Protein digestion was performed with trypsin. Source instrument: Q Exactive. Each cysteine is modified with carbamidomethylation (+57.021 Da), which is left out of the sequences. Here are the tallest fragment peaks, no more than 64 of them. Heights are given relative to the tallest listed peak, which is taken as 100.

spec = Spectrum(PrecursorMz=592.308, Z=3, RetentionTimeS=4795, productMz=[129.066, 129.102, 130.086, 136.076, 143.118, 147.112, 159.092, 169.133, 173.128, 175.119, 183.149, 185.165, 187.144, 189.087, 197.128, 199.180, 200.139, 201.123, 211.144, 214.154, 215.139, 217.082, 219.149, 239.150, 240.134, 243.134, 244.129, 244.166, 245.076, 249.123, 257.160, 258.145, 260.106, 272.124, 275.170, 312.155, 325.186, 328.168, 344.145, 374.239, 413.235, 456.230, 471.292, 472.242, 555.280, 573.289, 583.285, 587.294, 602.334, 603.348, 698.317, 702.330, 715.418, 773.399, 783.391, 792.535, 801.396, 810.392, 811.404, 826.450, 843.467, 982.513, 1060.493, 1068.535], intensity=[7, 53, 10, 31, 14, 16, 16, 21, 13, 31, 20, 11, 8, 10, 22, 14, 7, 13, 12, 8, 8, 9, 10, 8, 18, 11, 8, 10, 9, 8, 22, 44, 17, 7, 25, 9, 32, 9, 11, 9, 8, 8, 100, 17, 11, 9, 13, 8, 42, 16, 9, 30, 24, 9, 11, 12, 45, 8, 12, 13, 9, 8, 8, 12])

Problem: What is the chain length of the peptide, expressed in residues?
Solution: 15 residues.

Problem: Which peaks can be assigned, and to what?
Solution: y(1) (147.112); y(2) (275.170); y(3) (374.239); y(4) (471.292); y(5) (602.334); y(6) (715.418); y(7) (843.467); b(2) (217.082); b(5) (573.289); b(6) (702.330); b(7) (801.396); b(9) (1060.493); b(10)++ (587.294); y(1)-H2O (129.102); y(1)-NH3 (130.086); y(2)-H2O (257.160); y(2)-NH3 (258.145); y(7)-NH3 (826.450); b(3)-H2O (312.155); b(5)-H2O (555.280); b(7)-H2O (783.391); a(2) (189.087); a(7) (773.399); internal-PV-CO (169.133); internal-TI-CO (187.144); internal-PV (197.128); internal-TI (215.139); internal-KD (244.129); internal-DE (245.076); internal-MQ (260.106); internal-PVQ (325.186); internal-MPV (328.168); internal-DEV (344.145); internal-MPVQ (456.230); internal-KDEV (472.242)

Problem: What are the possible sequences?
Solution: DTIKDEVMQIMPVQK - 99%

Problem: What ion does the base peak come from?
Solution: What appears at m/z 471.292 is y(4), namely the last 4 residues (PVQK), charge 1+.

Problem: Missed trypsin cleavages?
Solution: 1 in total, after K4.

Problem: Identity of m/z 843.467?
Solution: m/z 843.467 represents y(7), namely the last 7 residues (QIMPVQK), charge 1+.

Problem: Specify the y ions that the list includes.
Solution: y1, y2, y3, y4, y5, y6 and y7.